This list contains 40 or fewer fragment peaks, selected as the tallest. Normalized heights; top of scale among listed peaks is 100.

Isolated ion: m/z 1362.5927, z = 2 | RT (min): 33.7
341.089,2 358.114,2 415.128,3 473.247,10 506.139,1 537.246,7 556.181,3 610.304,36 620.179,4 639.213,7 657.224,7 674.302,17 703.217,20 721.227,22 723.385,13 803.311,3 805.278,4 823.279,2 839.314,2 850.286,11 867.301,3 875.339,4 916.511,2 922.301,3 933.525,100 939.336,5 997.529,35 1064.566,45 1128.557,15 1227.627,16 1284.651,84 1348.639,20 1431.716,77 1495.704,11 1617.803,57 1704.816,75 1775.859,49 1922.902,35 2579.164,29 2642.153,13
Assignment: QSC[Carbamidomethyl]M[Oxidation]NTFASWFGYMPLIHSQM[Oxidation]R
Reliability: 90%
PTMs: carbamidomethylation on C3, oxidation on M4 and oxidation on M21 | Elemental formula: C119H174N32O34S4 | Error: -1.6 ppm | Explained intensity: 76% | From protein: Exostosin-1 (EXT1, Q16394) | Position in protein: 702-723 | Taxon: Homo sapiens | Observed mass: 2723.171 Da | Order not shown by the fragments: Q1-W10, G12-Y13, P15-I17, S19-R22
Fragment ions: y4 at 537.246; y5 at 674.302; y8 at 997.529; y9 at 1128.557; y11 at 1348.639; y12 at 1495.704; y4-CH4SO at 473.247; y5-CH4SO at 610.304; y6-CH4SO at 723.385; y8-CH4SO at 933.525; y9-CH4SO at 1064.566; y10-CH4SO at 1227.627; y11-CH4SO at 1284.651; y12-CH4SO at 1431.716; y14-CH4SO at 1704.816; y15-CH4SO at 1775.859; b3-H2O at 358.114; b4-NH3 at 506.139; b5-NH3 at 620.179; b6-NH3 at 721.227; b7-H2O at 867.301; b8-NH3 at 939.336

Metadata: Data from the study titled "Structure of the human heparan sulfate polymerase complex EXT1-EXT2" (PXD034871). The analysed material came from Homo sapiens. The sample: strain: FreeStyle 293-F; material: purified recombinant protein complex (EXT1-EXT2); genotype: co-expression of N-terminally truncated EXT1 and EXT2 (His-tagged, secreted); extract: in-gel trypsin digest. Digestion was done with trypsin. The measurements were made on Q Exactive.